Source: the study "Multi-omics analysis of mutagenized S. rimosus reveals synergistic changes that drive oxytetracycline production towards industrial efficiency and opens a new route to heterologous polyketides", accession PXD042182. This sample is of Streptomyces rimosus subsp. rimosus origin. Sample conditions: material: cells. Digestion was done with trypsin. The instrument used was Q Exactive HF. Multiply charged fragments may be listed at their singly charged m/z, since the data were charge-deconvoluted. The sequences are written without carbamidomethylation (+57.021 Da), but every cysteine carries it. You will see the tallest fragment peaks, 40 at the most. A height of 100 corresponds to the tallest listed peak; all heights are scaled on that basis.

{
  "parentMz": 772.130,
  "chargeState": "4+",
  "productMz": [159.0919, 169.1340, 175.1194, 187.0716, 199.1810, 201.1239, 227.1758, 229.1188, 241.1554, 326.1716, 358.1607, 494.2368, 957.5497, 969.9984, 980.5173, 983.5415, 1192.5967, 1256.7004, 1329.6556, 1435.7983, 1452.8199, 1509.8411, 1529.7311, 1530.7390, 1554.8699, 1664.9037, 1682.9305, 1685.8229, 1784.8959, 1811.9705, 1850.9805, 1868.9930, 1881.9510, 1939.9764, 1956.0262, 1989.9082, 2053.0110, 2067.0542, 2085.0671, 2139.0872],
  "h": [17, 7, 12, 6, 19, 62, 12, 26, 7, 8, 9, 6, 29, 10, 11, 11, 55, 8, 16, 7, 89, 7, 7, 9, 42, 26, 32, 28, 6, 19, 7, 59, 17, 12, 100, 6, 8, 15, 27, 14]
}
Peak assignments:
- y1, 175.12
- y10, 980.52
- y12, 1192.60
- y13, 1329.66
- y15, 1529.73
- y17, 1685.82
- y18, 1784.90
- y19, 1881.95
- y21, 2053.01
- imm W, 159.09
- y15 iso1, 1530.74
Suggested sequence: IADAETVFWNGPVGVAEHPDYAGGTTAIAR - 0.90
Modified residues: none
Intensity explained: 21%
Backbone bonds with an ion: 9 of 29
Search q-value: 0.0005
Organism: Streptomyces rimosus
Precursor neutral mass: 3084.491 Da
Order not shown by the fragments: I1-W9, N10-G11, G14-V15, A16-E17, P19-D20, Y21-A29